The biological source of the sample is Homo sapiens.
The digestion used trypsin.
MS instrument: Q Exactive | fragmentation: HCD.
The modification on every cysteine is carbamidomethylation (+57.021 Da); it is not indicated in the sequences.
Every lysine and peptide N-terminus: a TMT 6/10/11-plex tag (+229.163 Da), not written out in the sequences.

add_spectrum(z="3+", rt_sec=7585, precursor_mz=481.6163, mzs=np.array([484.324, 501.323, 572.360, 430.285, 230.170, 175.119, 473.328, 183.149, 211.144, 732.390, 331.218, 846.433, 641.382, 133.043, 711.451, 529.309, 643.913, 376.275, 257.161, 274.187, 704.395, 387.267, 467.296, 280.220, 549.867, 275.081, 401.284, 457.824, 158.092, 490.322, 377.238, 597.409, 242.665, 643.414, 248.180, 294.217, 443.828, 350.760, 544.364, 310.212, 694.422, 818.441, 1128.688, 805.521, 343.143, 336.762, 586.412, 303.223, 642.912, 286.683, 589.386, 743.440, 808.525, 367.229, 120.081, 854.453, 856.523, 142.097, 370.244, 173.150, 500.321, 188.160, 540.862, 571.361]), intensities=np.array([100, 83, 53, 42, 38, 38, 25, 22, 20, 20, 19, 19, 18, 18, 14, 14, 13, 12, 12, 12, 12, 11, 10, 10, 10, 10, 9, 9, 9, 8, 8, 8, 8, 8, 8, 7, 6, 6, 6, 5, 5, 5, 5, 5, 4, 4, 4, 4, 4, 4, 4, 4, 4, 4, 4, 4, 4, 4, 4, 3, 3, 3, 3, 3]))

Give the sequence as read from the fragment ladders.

The precursor m/z of 481.6163 at charge 3+ translates to a neutral mass of 1441.827 Da.

y series, read from the C-terminus, beginning at water plus a proton (19.018):
y1 175.119: +156.101 = R
y2 274.187: +99.068 = V
y3 387.267: +113.080 = L/I
y4 484.324: +97.057 = P
y5 597.409: +113.085 = L/I
y6 711.451: +114.042 = N
End of the y ladder to MH+: 731.38 = a gap, left open

The b series goes from the N-terminus, and its starting value is a proton (1.007):
b1 331.218: +330.211 = T with the terminal +229.16
b2 430.285: +99.067 = V
b3 501.323: +71.038 = A
b4 572.360: +71.037 = A
b5 732.390: +160.030 = C(+57.02)
b6 846.433: +114.043 = N

So the match is TVAACNLPIVR, and its mass works out to 1441.828 Da. The steps do not tell L from I, so the letters chosen there are not shown by the ladders.

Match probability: 99%
Fragment assignments: 175.119 = y_1+, 274.187 = y_2+, 387.267 = y_3+, 484.324 = y_4+, 242.665 = y_4++, 597.409 = y_5+, 711.451 = y_6+, 331.218 = b_1+, 430.285 = b_2+, 501.323 = b_3+, 572.360 = b_4+, 732.390 = b_5+, 846.433 = b_6+, 158.092 = y_1-NH3+, 257.161 = y_2-NH3+, 370.244 = y_3-NH3+, 467.296 = y_4-NH3+, 694.422 = y_6-NH3+, 854.453 = y_7-NH3+, 303.223 = a_1+, 473.328 = a_3+, 544.364 = a_4+, 704.395 = a_5+, 818.441 = a_6+, 183.149 = int(LP-CO), 211.144 = int(LP), 275.081 = int(CN), 310.212 = int(PIV), 133.043 = immonium C(cam), 230.170 = tag ion